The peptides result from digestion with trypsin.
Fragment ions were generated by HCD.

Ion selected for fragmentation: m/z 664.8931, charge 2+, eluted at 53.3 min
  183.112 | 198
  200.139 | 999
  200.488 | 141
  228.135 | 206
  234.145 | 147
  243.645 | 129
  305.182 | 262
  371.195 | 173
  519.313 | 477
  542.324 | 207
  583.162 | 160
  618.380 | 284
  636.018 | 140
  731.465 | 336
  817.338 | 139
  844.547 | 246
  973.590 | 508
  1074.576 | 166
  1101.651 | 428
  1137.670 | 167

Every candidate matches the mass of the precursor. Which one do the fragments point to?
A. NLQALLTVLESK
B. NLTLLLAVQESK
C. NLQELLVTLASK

Answer: C (NLQELLVTLASK).

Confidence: 0.99
What each peak is: 234.145: y2+, 305.182: y3+, 519.313: y5+, 618.380: y6+, 731.465: y7+, 844.547: y8+, 973.590: y9+, 1101.651: y10+, 228.135: b2+, 542.324: y10-H2O++, 200.139: a2+, 371.195: internal LQE